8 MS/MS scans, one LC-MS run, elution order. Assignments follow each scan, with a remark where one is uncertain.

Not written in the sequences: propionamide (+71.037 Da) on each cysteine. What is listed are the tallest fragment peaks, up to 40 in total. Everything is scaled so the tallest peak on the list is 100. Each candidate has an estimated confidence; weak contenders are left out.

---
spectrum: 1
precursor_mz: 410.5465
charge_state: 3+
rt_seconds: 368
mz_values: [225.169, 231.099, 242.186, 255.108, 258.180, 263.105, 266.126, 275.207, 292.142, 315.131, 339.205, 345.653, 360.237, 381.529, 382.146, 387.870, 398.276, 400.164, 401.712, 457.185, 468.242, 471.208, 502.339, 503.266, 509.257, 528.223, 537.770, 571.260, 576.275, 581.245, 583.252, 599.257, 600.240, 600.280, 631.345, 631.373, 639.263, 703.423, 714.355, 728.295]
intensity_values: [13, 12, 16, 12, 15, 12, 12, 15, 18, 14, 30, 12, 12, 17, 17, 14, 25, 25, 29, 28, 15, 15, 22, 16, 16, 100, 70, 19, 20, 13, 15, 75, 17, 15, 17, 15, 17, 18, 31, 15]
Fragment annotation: 275.207 y2 | 502.339 y4 | 631.373 y5 | 266.126 b3 | 528.223 b5 | 599.257 b6 | 728.295 b7 | 258.180 y2-NH3 | 581.245 b6-H2O | 571.260 a6 | 315.131 internal AEN | 400.164 internal HFD | 457.185 internal GHFD
Top candidate: AGHFDAENIKK, probability 0.95
Theoretical neutral mass: 1228.6200 Da
Protein's organism: Homo sapiens
Order not fixed by the main ion series: A1-H3, F4-D5, N8-I9

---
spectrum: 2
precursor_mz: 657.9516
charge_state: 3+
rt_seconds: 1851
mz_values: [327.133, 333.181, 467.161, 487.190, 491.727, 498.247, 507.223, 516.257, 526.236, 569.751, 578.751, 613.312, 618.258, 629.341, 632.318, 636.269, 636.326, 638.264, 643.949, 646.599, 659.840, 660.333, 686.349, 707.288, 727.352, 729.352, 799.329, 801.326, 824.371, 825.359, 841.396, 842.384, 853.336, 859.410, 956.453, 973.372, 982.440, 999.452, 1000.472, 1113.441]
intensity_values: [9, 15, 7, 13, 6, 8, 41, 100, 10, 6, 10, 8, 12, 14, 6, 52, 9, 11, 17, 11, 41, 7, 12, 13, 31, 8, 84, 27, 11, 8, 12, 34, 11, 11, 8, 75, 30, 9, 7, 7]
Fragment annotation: 333.181 y3 | 507.223 y4 | 636.269 y5 | 799.329 y6 | 973.372 y7 | 487.190 y7++ | 516.257 b4 | 613.312 b5 | 727.352 b6 | 842.384 b7 | 618.258 y5-H2O | 498.247 b4-H2O | 824.371 b7-H2O | 825.359 b7-NH3 | 467.161 internal CYE
Top candidate: RPFDPNDRCYECGEK picked at isotope +1, probability 0.95
Theoretical neutral mass: 1969.8411 Da
Protein's organism: Homo sapiens
Order not fixed by the main ion series: R1-D4, G13-K15

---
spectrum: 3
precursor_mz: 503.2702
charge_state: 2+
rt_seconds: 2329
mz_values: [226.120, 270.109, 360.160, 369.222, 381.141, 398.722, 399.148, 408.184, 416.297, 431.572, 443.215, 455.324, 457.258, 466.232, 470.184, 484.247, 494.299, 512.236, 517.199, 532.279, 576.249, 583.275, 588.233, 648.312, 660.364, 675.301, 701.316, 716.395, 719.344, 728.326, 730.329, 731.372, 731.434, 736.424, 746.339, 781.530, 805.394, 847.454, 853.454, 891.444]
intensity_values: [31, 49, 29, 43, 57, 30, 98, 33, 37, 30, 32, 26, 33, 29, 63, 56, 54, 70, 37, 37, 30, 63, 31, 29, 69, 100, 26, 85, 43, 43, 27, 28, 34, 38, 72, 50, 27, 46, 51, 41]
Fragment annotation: 494.299 y4 | 736.424 y6 | 847.454 y7 | 270.109 b3 | 399.148 b4 | 512.236 b5 | 675.301 b6 | 746.339 b7 | 381.141 b4-H2O | 728.326 b7-H2O
Top candidate: GTE[-18.0106]ELYAIK, probability 0.55; or GT[-18.0106]EELYAIK, probability 0.30
Protein's organism: Homo sapiens

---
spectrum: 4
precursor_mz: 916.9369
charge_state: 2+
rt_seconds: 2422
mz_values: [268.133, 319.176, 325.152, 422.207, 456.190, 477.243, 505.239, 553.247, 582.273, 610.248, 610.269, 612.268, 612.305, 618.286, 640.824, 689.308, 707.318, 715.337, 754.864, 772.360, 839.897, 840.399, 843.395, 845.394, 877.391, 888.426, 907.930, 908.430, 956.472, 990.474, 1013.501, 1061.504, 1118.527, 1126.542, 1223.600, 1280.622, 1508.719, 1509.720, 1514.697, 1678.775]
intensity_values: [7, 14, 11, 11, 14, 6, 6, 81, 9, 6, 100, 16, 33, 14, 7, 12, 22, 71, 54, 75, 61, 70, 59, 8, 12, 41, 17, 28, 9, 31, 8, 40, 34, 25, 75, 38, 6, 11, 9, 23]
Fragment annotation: 319.176 y3 | 505.239 y5 | 618.286 y6 | 715.337 y7 | 772.360 y8 | 843.395 y9 | 956.472 y10 | 1013.501 y11 | 1126.542 y12 | 1223.600 y13 | 612.305 y13++ | 1280.622 y14 | 640.824 y14++ | 1508.719 y16 | 754.864 y16++ | 1678.775 y18 | 839.897 y18++ | 888.426 y19++ | 268.133 b3 | 325.152 b4 | 422.207 b5 | 553.247 b6 | 610.269 b7 | 707.318 b8 | 877.391 b10 | 990.474 b11 | 1061.504 b12 | 1118.527 b13 | 1514.697 b17 | 689.308 b8-H2O | 582.273 a7 | 907.930 p-H2O++ | 908.430 p-NH3++ | 456.190 internal P[+15.9949]GPMG | 840.399 y18++ isotope | 1509.720 y16 isotope
Top candidate: GPP[+15.9949]GPMGPP[+15.9949]GLAGPP[+15.9949]GESGR, probability 0.75

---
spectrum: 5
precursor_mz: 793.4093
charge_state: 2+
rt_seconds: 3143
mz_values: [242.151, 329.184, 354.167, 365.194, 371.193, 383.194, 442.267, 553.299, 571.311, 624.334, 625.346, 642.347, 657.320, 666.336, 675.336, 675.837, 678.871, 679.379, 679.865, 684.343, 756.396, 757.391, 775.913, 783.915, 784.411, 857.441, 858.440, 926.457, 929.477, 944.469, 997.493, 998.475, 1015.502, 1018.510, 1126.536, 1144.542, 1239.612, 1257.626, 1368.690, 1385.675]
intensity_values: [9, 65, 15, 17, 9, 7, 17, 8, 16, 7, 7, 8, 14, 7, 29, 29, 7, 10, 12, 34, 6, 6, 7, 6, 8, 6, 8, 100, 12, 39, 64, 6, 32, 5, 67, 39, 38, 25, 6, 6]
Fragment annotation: 675.336 y5 | 857.441 y7 | 944.469 y8 | 1015.502 y9 | 1144.542 y10 | 1257.626 y11 | 1385.675 y12 | 329.184 b3 | 442.267 b4 | 571.311 b5 | 642.347 b6 | 657.320 y5-H2O | 756.396 y6-H2O | 926.457 y8-H2O | 997.493 y9-H2O | 998.475 y9-NH3 | 1126.536 y10-H2O | 1239.612 y11-H2O | 1368.690 y12-NH3 | 684.343 y12-H2O++ | 553.299 b5-H2O | 624.334 b6-H2O | 784.411 p-H2O++ | 242.151 internal QI | 371.193 internal QIE
Top candidate: TVQIEAST[-18.0106]VEIEER, probability 0.20; or TVQIEASTVEIEE[-18.0106]R, probability 0.20; or TVQIEASTVEIE[-18.0106]ER, probability 0.20; or TVQIEASTVE[-18.0106]IEER, probability 0.20
Protein's organism: Homo sapiens

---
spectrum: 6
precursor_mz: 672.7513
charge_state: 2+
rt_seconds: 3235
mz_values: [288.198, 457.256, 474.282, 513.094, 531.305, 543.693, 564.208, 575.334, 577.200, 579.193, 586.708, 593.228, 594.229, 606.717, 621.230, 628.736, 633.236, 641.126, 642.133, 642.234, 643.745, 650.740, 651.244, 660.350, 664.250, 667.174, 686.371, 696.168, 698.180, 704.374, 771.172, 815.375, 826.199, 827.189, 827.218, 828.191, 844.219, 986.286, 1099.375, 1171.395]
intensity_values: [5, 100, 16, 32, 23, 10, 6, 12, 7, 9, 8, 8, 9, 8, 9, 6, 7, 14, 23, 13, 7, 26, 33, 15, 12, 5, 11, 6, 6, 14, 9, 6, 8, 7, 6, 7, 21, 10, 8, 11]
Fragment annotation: 288.198 y2 | 474.282 y3 | 575.334 y4 | 704.374 y5 | 641.126 b5 | 457.256 y3-NH3 | 686.371 y5-H2O
Top candidate: DVEDEETWIR with an iron(III) ion in place of three protons (+52.911 Da) (unlocalised), probability 0.40

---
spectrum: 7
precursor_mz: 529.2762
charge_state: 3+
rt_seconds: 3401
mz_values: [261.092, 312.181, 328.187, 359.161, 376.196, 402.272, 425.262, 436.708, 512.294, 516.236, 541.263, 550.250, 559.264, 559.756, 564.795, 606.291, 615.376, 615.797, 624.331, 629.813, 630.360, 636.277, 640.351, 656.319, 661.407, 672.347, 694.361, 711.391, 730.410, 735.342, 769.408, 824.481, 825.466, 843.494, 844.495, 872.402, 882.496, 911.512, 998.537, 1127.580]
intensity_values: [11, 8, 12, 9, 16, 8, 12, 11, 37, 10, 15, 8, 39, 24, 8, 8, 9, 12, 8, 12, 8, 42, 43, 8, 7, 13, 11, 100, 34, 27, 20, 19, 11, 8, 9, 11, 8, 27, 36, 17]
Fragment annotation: 312.181 y2 | 425.262 y3 | 512.294 y4 | 640.351 y5 | 711.391 y6 | 824.481 y7 | 911.512 y8 | 998.537 y9 | 1127.580 y10 | 629.813 y11++ | 328.187 b3 | 694.361 y6-NH3 | 261.092 internal ME
Top candidate: VDLMESSIAQSIHR, probability 0.99
Theoretical neutral mass: 1584.7930 Da
Order not fixed by the main ion series: V1-L3, H13-R14

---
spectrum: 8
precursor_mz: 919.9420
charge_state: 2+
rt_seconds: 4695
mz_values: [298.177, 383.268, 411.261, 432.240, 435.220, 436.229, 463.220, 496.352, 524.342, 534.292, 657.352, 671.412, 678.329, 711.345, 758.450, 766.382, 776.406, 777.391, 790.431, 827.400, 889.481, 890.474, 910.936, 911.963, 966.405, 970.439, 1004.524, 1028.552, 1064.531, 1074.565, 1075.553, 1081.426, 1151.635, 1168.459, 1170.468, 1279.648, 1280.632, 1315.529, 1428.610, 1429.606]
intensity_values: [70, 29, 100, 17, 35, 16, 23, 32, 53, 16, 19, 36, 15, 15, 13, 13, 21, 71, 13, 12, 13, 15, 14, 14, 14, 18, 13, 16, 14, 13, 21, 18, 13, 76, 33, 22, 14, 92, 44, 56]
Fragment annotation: 432.240 y4 | 966.405 y8 | 1081.426 y9 | 1168.459 y10 | 1315.529 y11 | 1428.610 y12 | 298.177 b3 | 411.261 b4 | 524.342 b5 | 671.412 b6 | 758.450 b7 | 496.352 a5 | 910.936 p-H2O++ | 463.220 internal IFSD | 1429.606 y12 isotope
Top candidate: SPLIIFSDCDMNN[+0.9840]AVK, probability 0.65; or SPLIIFSDCDMN[+0.9840]NAVK, probability 0.20
Protein's organism: Homo sapiens

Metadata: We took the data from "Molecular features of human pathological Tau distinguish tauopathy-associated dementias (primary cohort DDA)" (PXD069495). Origin (species): Homo sapiens. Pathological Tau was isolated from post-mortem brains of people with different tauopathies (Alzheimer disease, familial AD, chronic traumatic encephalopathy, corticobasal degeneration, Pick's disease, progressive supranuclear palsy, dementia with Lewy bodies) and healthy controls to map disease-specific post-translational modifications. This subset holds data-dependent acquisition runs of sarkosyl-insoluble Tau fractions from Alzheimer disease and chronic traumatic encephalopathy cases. The sample: material: cerebral cortex; clinical group: Alzheimer disease; extract: sarkosyl-insoluble fraction. Peptides were produced with trypsin as the protease. The mass spectrometer was timsTOF Pro.